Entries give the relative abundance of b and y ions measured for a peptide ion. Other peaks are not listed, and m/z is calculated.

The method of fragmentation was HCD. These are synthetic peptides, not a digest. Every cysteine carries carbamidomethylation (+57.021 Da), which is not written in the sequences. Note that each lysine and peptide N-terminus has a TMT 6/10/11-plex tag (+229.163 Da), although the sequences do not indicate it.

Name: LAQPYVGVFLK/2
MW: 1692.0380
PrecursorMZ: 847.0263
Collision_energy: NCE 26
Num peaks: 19
343.2543 30 b(1)
376.2757 23 y(1)
414.2914 32 b(2)
489.3598 12 y(2)
542.3500 100 b(3)
576.3549 3 y(8)(2+)
636.4282 18 y(3)
792.5181 28 y(5)
802.4661 11 b(5)
891.5865 9 y(6)
901.5345 21 b(6)
958.5559 6 b(7)
1054.6498 4 y(7)
1057.6244 14 b(8)
1151.7026 87 y(8)
1204.6927 10 b(9)
1279.7612 14 y(9)
1317.7769 10 b(10)
1350.7983 20 y(10)

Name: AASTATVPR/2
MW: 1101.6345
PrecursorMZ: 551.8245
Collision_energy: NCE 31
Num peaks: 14
175.1190 45 y(1)
272.1717 32 y(2)
301.2073 29 b(1)
371.2401 5 y(3)
372.2444 14 b(2)
459.2765 9 b(3)
472.2878 6 y(4)
560.3242 17 b(4)
631.3613 28 b(5)
644.3726 11 y(6)
731.4046 30 y(7)
732.4089 100 b(6)
802.4418 64 y(8)
831.4774 76 b(7)

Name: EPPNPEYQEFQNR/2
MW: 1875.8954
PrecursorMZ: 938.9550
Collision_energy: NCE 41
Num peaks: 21
175.1190 32 y(1)
289.1619 12 y(2)
359.2128 100 b(1)
417.2205 11 y(3)
456.2656 28 b(2)
553.3184 1 b(3)
564.2889 42 y(4)
605.7780 7 y(9)(2+)
667.3613 35 b(4)
693.3315 19 y(5)
711.3259 1 y(11)(2+)
759.8522 6 y(12)(2+)
821.3900 18 y(6)
893.4566 10 b(6)
984.4534 41 y(7)
1056.5199 3 b(7)
1113.4960 10 y(8)
1210.5487 45 y(9)
1324.5917 9 y(10)
1421.6444 15 y(11)
1518.6971 24 y(12)

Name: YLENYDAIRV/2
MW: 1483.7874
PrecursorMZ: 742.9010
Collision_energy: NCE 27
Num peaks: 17
274.1874 4 y(2)
387.2714 2 y(3)
393.2336 24 b(1)
458.3085 100 y(4)
506.3176 13 b(2)
573.3355 2 y(5)
635.3602 16 b(3)
684.3615 39 b(9)(2+)
736.3988 3 y(6)
749.4031 8 b(4)
850.4418 11 y(7)
912.4664 3 b(5)
979.4843 7 y(8)
1027.4934 54 b(6)
1092.5684 9 y(9)
1098.5305 13 b(7)
1211.6146 5 b(8)